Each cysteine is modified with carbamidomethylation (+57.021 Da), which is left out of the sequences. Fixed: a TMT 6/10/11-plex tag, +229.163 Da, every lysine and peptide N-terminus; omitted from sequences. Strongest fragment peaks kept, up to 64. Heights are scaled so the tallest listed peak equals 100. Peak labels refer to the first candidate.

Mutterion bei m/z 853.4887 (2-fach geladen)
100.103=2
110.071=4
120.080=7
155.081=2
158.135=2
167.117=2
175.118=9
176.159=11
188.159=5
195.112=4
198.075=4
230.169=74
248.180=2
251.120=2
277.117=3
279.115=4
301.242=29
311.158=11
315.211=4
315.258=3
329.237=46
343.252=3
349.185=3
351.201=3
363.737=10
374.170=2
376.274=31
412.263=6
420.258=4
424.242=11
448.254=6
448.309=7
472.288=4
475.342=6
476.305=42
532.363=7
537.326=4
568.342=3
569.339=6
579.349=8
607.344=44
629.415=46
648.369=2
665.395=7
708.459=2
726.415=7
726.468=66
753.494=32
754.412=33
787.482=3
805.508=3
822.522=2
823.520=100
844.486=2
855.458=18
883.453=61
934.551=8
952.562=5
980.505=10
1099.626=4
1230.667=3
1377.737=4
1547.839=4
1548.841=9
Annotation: 120.080 is imm(F) | 155.081 is int(PG) | 167.117 is int(PP-28) | 195.112 is int(PP) | 230.169 is intact tag | 251.120 is int(FM-28) | 277.117 is int(FE) | 279.115 is int(FM) | 301.242 is a1 | 329.237 is b1 | 349.185 is int(PPPG) | 351.201 is int(PPGV) | 363.737 is y5^2+ | 374.170 is int(FEP) | 376.274 is y1 | 412.263 is y6^2+ | 448.254 is int(PPPGV) | 448.309 is a2 | 475.342 is y2 | 476.305 is b2 | 532.363 is y3 | 579.349 is a3 | 607.344 is b3 | 629.415 is y4 | 726.415 is a4 | 726.468 is y5 | 754.412 is b4 | 823.520 is y6 | 844.486 is p-18^2+ | 855.458 is a5 | 883.453 is b5 | 934.551 is y7-18 | 952.562 is y7 | 980.505 is b6 | 1099.626 is y8 | 1230.667 is y9 | 1377.737 is y10
Proposed peptides:
- VFMFEPPPGVK (99%)
Molecular formula: C77[13C]8H130N14[15N]2O18S
Monoisotopic mass: 1704.9679 Da
Mass error: -2.9 ppm
Intensity explained: 82%
Source protein: Dynein heavy chain, cytoplasmic (NEMVEDRAFT_v1g241316, A7RXA1)
Position in protein: 4144-4154
Measured neutral mass: 1704.963 Da

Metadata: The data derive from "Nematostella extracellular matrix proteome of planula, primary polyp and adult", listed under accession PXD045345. Sample: Nematostella vectensis. Sample details: material: decellularized mesoglea (extracellular matrix). Digested with trypsin. The instrument was Q Exactive.